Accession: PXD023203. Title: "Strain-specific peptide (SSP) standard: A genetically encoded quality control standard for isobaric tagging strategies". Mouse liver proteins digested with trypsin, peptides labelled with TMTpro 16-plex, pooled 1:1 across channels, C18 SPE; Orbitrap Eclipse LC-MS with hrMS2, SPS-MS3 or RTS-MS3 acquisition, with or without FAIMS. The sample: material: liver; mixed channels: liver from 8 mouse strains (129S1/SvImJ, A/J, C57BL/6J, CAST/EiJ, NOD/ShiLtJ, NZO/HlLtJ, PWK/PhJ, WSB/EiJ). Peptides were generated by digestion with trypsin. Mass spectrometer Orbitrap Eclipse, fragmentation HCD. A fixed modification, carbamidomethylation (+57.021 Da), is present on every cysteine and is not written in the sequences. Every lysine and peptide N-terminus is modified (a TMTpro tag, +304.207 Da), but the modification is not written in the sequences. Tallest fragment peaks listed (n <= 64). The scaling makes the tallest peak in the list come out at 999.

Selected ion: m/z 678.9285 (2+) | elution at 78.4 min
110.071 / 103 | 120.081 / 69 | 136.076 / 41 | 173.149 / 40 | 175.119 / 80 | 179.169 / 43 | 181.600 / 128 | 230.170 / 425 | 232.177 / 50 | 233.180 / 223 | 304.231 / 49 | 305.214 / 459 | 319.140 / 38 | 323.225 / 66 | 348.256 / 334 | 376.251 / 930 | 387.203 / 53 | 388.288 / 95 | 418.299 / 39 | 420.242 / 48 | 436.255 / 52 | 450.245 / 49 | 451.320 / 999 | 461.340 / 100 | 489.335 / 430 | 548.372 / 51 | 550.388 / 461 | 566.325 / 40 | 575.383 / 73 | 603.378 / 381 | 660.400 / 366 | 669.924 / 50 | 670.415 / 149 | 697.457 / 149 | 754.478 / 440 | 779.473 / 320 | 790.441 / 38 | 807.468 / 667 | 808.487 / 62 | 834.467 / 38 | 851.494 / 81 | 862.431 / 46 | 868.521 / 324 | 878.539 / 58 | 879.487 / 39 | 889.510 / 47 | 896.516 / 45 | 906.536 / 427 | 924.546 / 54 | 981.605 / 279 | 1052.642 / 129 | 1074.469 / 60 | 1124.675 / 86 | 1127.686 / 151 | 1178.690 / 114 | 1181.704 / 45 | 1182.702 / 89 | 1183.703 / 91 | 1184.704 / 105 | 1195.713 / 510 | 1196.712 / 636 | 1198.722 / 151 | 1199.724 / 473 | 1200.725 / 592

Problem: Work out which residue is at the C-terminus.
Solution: K, that is, lysine.

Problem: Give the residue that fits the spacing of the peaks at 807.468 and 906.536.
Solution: The observed gap, 99.068, agrees with the residue mass of valine (V), 99.068.

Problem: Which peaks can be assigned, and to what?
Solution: F immonium = 120.081; tag ion = 305.214; internal NGF = 319.140; a1 = 348.256; b1 = 376.251; y1 = 451.320; a2 = 461.340; b2 = 489.335; y2 = 550.388; a3 = 575.383; b3 = 603.378; b4 = 660.400; prec-H2O++ = 669.924; prec-NH3++ = 670.415; y3 = 697.457; y4 = 754.478; a5 = 779.473; b5-NH3 = 790.441; b5 = 807.468; y5-NH3 = 851.494; y5 = 868.521; a6 = 878.539; b6-NH3 = 889.510; b6 = 906.536; y6 = 981.605

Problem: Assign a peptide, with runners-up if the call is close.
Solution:
* ALNGFVK [high]

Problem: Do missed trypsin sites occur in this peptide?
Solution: No.

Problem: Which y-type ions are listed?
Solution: y1, y2, y3, y4, y5 and y6.